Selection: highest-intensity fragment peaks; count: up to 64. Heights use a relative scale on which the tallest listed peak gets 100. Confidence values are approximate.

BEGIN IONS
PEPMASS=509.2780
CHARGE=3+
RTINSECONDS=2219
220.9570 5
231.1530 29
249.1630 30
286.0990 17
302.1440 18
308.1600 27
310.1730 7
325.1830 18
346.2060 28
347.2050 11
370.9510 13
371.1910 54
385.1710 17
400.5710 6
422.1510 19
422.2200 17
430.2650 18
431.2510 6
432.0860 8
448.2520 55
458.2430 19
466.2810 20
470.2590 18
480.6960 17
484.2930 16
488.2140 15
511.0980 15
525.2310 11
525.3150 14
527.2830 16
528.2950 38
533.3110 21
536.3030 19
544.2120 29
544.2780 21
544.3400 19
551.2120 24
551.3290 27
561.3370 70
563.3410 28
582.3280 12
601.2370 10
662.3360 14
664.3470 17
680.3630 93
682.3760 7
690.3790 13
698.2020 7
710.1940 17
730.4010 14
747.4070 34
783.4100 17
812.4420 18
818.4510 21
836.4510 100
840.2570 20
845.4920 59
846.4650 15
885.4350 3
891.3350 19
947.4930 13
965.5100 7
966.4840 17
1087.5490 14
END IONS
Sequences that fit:
* KAFTLEGVEQIYK: confident
Mass error: -4.3 ppm | Share of listed intensity explained: 38% | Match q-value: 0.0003 | Neutral mass: 1524.812 Da | Order not fixed by the main ion series: K1-F3, Q10-I11, Y12-K13
Fragment matches:
  310.1730 y2
  551.3290 y4
  680.3630 y5
  836.4510 y7
  965.5100 y8
  347.2050 b3
  448.2520 b4
  561.3370 b5
  690.3790 b6
  747.4070 b7
  846.4650 b8
  818.4510 y7-H2O
  947.4930 y8-H2O
  371.1910 int EQI
  470.2590 int VEQI

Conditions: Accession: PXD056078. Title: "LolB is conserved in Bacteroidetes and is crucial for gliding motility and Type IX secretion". The sample analysed here came from Flavobacterium johnsoniae. Proteolysis: trypsin. Acquisition was done on timsTOF Pro.